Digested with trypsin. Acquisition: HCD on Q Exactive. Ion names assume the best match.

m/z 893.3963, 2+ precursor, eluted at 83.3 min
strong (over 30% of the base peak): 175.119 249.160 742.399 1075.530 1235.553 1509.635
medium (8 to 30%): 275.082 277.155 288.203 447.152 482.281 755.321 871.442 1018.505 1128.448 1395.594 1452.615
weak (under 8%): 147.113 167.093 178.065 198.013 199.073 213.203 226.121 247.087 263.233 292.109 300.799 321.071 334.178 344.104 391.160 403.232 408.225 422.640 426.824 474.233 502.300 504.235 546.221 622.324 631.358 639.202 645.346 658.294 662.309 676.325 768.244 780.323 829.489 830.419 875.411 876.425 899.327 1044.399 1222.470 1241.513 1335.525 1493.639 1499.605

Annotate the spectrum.
175.119,y1 +R
288.203,y2 +I
482.281,y3 +H(+57.02)
645.346,y4 +Y
742.399,y5 +P
871.442,y6 +E
1018.505,y7 +F
1075.530,y8 +G
1235.553,y9 +C(+57.02)
1395.594,y10 +C(+57.02)
1452.615,y11 +G
1509.635,y12 +G
755.321,y12(2+)
277.155,b2 +YI
334.178,b3 +G
1044.399,b9
249.160,a2
275.082,GGC(+57.02) internal
321.071,C(+57.02)C(+57.02) internal

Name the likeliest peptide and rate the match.
1. YIGGC(+57.02)C(+57.02)GFEPYH(+57.02)IR, probability 0.90